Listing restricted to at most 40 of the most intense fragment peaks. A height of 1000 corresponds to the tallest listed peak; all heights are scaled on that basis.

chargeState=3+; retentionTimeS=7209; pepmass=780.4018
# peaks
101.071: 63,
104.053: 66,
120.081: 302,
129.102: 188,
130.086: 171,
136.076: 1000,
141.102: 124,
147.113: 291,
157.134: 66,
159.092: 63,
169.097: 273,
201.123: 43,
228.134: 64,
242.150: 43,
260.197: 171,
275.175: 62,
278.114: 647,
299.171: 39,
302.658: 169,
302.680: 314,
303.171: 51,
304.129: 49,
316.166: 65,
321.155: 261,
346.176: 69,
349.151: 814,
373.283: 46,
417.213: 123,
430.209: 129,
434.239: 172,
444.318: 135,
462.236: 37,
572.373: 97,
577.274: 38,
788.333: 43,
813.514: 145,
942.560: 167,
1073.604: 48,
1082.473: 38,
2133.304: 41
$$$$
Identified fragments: y1 at 147.113, y2 at 260.197, y3 at 373.283, y4 at 444.318, y5 at 572.373, y7 at 813.514, y8 at 942.560, y9 at 1073.604, b3 at 278.114, b4 at 349.151, b5 at 462.236, y1-H2O at 129.102, y1-NH3 at 130.086, a4 at 321.155, a5 at 434.239, internal PA-CO at 141.102, internal PA at 169.097, internal QL at 242.150, internal PAF at 316.166, internal PAFN at 430.209, internal PAFNF at 577.274, Imm-Q at 101.071, Imm-M at 104.053, Imm-F at 120.081, Imm-Y at 136.076
Shortlist: {"GGYAIPAFNFNNMEQLQAIIK": "99%"}
Mods: none; Formula: C107H163N27O30S; Monoisotopic mass: 2338.1780 Da; Precursor error: +2.4 ppm; Matched intensity: 82%; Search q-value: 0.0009; Neutral mass: 2338.184 Da

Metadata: Recorded for this sample: organism: mouse gut metagenome; material: faeces. The protease used was trypsin. Precursors were fragmented using HCD; instrument: Q Exactive HF.